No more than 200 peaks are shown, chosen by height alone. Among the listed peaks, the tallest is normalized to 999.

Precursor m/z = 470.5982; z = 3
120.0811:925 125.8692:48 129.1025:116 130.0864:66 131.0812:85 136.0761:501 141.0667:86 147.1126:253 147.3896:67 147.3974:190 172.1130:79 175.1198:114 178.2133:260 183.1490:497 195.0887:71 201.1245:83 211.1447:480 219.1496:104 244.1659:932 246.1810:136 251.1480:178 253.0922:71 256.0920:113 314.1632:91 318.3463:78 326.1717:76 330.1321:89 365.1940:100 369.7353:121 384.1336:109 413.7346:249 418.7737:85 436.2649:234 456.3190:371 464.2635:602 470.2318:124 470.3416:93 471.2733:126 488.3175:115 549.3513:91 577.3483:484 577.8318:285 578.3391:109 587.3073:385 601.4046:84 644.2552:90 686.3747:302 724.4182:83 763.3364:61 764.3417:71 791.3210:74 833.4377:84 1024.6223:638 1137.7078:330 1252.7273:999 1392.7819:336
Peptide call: LHGGVIFVDDIPK
How sure: very strong
Calculated mass: 1408.7715 Da
Precursor error: +0.9 ppm
Matched intensity: 40%
Neutral mass: 1408.773 Da
Assigned peaks: y1 = 147.1126 | y2 = 244.1659 | y5 = 587.3073 | y6 = 686.3747 | y7 = 833.4377 | b2 = 251.1480 | b4 = 365.1940 | b5 = 464.2635 | b6 = 577.3483 | b7 = 724.4182 | y1-H2O = 129.1025 | y1-NH3 = 130.0864 | a5 = 436.2649 | a6 = 549.3513 | int. DIP = 326.1717 | int. VDD = 330.1321 | immonium F = 120.0811

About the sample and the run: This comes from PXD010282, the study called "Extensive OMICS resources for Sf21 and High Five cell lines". Species listed for the study: Spodoptera frugiperda and Trichoplusia ni. Experimental condition: strain: High Five; material: cells; extract: tryptic peptides, high pH reversed-phase prefractionated; method: MaxQuant Andromeda peak list, HCD FTMS. Protease used: trypsin. Fragment peaks have been charge-reduced to 1+ wherever their charge could be determined.